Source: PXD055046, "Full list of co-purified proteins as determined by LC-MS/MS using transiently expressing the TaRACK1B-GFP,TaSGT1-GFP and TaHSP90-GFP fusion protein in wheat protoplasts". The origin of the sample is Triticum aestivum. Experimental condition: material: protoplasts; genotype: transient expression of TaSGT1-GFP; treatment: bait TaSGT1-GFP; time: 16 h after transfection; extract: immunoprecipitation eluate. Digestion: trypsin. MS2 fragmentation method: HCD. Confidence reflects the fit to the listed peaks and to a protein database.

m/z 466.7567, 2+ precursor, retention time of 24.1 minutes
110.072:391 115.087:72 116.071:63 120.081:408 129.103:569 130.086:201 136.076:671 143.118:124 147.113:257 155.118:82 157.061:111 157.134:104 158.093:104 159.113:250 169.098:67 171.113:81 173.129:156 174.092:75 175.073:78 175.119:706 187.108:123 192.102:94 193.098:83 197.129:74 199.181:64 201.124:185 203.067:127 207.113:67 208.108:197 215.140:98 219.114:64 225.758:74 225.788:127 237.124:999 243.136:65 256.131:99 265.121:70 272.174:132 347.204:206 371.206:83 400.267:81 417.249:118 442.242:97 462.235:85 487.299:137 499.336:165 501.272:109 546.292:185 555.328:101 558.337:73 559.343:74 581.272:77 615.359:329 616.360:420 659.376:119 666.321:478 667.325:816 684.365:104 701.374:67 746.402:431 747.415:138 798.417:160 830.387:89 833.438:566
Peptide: VSSIEIER - 65%; or VSSLEIER - 35%
Mass alone cannot separate the I and L versions.
Observed mass: 931.499 Da
Annotation (first sequence): {"158.093": "y1-NH3", "159.113": "a2", "169.098": "b2-H2O", "175.119": "y1", "187.108": "b2", "256.131": "b3-H2O", "417.249": "y3", "546.292": "y4", "659.376": "y5", "746.402": "y6", "833.438": "y7"}